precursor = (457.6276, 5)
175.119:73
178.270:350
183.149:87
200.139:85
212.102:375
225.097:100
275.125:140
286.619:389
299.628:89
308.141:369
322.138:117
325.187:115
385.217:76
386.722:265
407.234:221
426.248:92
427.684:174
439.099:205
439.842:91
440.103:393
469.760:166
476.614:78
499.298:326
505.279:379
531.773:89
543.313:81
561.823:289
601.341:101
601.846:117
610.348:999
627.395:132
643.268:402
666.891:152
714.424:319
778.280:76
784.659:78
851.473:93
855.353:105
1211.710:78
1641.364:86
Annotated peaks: 175.119 is y1; 212.102 is int PN; 225.097 is int SH; 275.125 is b2; 286.619 is b5-98^2; 322.138 is b6-98^2; 325.187 is int PNL; 385.217 is y3-17; 407.234 is y11^3; 426.248 is y7^2; 427.684 is b8-98^2; 469.760 is y8^2; 499.298 is y4; 505.279 is y9^2; 561.823 is y10^2; 601.341 is y11-18^2; 601.846 is y11-18^2 M+1; 610.348 is y11^2; 627.395 is y5; 643.268 is b6-98; 666.891 is y12^2; 714.424 is y6
Interpretation: HHNNS(ph)APNLPLASHSKPQVR
ID confidence: firm, 99%
Theoretical neutral mass: 2283.1022 Da
Stretches of unproven order: N3-N8, P17-V19

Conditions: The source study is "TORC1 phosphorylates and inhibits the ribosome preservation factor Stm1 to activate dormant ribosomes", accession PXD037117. Species in the dataset: Saccharomyces cerevisiae and Homo sapiens. Sample details: extract: phosphopeptides (Fe(III)-IMAC enrichment). The mass spectrometer used for acquisition was Orbitrap Fusion Lumos.